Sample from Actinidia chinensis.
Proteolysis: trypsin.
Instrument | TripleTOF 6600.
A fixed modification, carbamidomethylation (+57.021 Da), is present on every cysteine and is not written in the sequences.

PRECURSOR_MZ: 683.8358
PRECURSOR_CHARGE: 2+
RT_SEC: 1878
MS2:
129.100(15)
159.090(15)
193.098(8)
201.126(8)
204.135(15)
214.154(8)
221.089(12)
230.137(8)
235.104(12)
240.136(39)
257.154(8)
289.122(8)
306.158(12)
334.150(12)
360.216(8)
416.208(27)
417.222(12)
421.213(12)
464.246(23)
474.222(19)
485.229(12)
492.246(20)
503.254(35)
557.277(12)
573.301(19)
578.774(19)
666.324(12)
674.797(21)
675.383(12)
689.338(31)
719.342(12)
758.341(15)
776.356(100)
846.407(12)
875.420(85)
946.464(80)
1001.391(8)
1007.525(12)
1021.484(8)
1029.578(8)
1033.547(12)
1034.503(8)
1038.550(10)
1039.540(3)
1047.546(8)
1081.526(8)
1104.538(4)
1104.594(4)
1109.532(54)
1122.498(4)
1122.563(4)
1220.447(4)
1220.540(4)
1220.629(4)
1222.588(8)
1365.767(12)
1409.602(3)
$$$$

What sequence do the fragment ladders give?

At charge 2+, a precursor m/z of 683.8358 gives a neutral mass of 1365.657 Da.

y series | from C-terminus | start H2O + H+ (19.018):
y2 204.135: +185.117 = possibly G + K (order not shown)
y4 416.208: +212.073 = possibly D + P (order not shown)
y5 503.254: +87.046 = S
y6 689.338: +186.084 = W
y7 776.356: +87.018 = S
y8 875.420: +99.064 = V
y9 946.464: +71.044 = A
y10 1109.532: +163.068 = Y
From the final y ion to the full peptide (MH+): 257.13 = possibly A + W, or E + K, or R + T (order not shown)

Stepping through the b ions from the N-terminus, beginning from a proton (1.007):
b(n) 421.213: +420.206 = residues left unassigned
b(n) 492.246: +71.033 = A
b(n) 1220.540: +728.294 = residues left unassigned
Step from the last b ion to MH+ less water: 128.11 = K

Joining the ladders at b 1220.540 and y 204.135: 57.00 = G

These steps get as far as {257.13}YAVSWS{212.073}GK, leaving the gaps open.

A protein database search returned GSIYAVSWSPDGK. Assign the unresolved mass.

The gap of 257.13 is GSI, calculated 257.138.
The gap of 212.073 is PD, calculated 212.080.
The whole peptide comes to 1365.656 Da, against 1365.657 measured.

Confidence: confident, 99%
Fragment matches:
* 159.090 = W immonium
* 204.135 = y2
* 240.136 = b3-H2O
* 416.208 = y4
* 421.213 = b4
* 485.229 = y5-H2O
* 492.246 = b5
* 503.254 = y5
* 573.301 = b6-H2O
* 689.338 = y6
* 758.341 = y7-H2O
* 776.356 = y7
* 846.407 = b8-H2O
* 875.420 = y8
* 946.464 = y9
* 1109.532 = y10
* 1220.540 = b12
* 1222.588 = y11